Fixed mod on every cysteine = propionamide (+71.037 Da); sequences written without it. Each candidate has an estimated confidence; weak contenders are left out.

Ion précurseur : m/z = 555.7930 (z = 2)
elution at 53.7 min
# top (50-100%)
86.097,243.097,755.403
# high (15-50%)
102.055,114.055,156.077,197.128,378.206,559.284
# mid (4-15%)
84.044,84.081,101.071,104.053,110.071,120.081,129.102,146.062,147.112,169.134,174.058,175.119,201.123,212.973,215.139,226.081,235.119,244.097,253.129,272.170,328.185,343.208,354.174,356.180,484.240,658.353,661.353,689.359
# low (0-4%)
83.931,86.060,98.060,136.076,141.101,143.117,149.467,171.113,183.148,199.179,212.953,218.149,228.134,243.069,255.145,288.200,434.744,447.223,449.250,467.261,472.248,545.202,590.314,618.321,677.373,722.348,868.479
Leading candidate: [Acetyl]-AELPVSEAPR
Assignment confidence: 0.99
Elemental formula: C48H79N13O17; Calculated mass: 1109.5717 Da; Error: -0.2 ppm; Explained intensity: 71%; Bonds covered: 9 of 9; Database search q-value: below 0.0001; Protein: Solute carrier family 12 member 3 (SLC12A3, F1MD59); Location: 2-11; Precursor neutral mass: 1109.571 Da; Order not shown by the fragments: none
Matched peaks:
m/z 175.12: y1+
m/z 272.17: y2+
m/z 343.21: y3+
m/z 472.25: y4+
m/z 559.28: y5+
m/z 658.35: y6+
m/z 755.40: y7+
m/z 378.21: y7++
m/z 868.48: y8+
m/z 434.74: y8++
m/z 114.06: b1+
m/z 243.10: b2+
m/z 356.18: b3+
m/z 255.15: y2-NH3+
m/z 86.06: a1+
m/z 328.19: a3+
m/z 169.13: internal-PV-CO
m/z 197.13: internal-PV
m/z 484.24: internal-PVSEA
m/z 84.04: imm(E-H2O)
m/z 86.10: imm(L/I)
m/z 102.06: imm(E)

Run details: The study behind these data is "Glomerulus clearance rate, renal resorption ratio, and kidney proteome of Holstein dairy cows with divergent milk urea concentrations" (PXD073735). The sample comes from Bos taurus. Sample conditions: strain: German Holstein; material: kidney cortex and medulla; medium: total mixed ration, 15% crude protein. The sample was digested using trypsin. Acquisition instrument: Q Exactive HF.